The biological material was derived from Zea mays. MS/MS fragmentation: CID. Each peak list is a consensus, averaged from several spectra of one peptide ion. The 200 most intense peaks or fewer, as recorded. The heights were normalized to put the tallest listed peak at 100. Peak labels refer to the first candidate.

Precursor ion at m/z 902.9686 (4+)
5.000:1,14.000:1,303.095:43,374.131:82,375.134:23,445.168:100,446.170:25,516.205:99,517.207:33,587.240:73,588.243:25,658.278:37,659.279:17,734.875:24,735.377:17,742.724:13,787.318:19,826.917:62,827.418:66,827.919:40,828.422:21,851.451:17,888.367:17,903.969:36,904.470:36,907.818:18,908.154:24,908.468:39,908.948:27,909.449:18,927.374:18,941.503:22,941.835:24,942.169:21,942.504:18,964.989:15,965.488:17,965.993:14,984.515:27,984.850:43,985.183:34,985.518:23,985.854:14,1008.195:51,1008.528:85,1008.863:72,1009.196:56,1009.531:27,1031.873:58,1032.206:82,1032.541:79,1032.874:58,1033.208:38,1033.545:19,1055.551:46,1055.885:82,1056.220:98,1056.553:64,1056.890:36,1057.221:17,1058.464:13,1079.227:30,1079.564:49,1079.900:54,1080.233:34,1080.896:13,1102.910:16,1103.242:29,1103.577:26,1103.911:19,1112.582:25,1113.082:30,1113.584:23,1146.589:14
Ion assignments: 734.88 = y14++, 826.92 = y16++, 964.99 = y18++, 1112.58 = y21++, 907.82 = y26+++, 941.50 = y27+++, 984.52 = y28+++, 1008.20 = y29+++, 1031.87 = y30+++, 1055.55 = y31+++, 1079.23 = y32+++, 1102.91 = y33+++, 303.10 = b2, 374.13 = b3, 445.17 = b4, 516.21 = b5, 587.24 = b6, 658.28 = b7, 787.32 = b8, 888.37 = b9, 1058.46 = b11, 927.37 = b10-H2O, 375.13 = b3 isotope, 446.17 = b4 isotope, 517.21 = b5 isotope, 588.24 = b6 isotope, 659.28 = b7 isotope, 735.38 = y14++ isotope, 827.42 = y16++ isotope, 827.92 = y16++ 2nd isotope, 828.42 = y16++ 3rd isotope, 908.15 = y26+++ isotope, 941.84 = y27+++ isotope, 942.17 = y27+++ 2nd isotope, 942.50 = y27+++ 3rd isotope, 965.49 = y18++ isotope, 965.99 = y18++ 2nd isotope, 984.85 = y28+++ isotope, 985.18 = y28+++ 2nd isotope, 985.52 = y28+++ 3rd isotope, 1008.53 = y29+++ isotope, 1008.86 = y29+++ 2nd isotope, 1009.20 = y29+++ 3rd isotope, 1032.21 = y30+++ isotope, 1032.54 = y30+++ 2nd isotope, 1032.87 = y30+++ 3rd isotope, 1055.89 = y31+++ isotope, 1056.22 = y31+++ 2nd isotope, 1056.55 = y31+++ 3rd isotope, 1079.56 = y32+++ isotope, 1079.90 = y32+++ 2nd isotope, 1080.23 = y32+++ 3rd isotope, 1103.24 = y33+++ isotope, 1103.58 = y33+++ 2nd isotope, 1103.91 = y33+++ 3rd isotope, 1113.08 = y21++ isotope, 1113.58 = y21++ 2nd isotope
Candidate: [+42.0106]-MEAAAAAETGLAQKPVVLYPSPGMGHLVSMIELGK 0.90
Mods: acetylation on the N-terminus
Elemental formula: C160H262N40O48S3
Matched intensity: 86%
Cleavages seen: 13 of 34